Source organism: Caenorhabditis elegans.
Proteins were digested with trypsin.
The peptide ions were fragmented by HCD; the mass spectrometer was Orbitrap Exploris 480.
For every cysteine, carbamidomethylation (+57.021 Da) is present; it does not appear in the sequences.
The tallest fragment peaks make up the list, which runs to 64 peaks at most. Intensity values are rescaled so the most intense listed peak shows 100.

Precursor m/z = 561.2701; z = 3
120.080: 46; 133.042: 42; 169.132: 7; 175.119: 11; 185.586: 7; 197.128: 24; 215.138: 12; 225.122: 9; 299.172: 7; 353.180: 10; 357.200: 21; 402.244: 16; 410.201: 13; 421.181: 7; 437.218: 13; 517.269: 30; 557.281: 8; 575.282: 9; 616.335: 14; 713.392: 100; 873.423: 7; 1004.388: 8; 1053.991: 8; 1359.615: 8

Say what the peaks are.
175.119 y1
402.244 y3
517.269 y4
616.335 y5
713.392 y6
357.200 y6++
873.423 y7
437.218 y7++
575.282 b5
225.122 b2-H2O
353.180 b3-H2O
410.201 b4-H2O
215.138 a2
169.132 internal PV-CO
197.128 internal PV
299.172 internal IQG
120.080 F immonium
133.042 C(cam) immonium

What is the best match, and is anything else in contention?
- EIQGFFSCPVDNLR (0.99)

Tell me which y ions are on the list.
y1, y3, y4, y5, y6 and y7.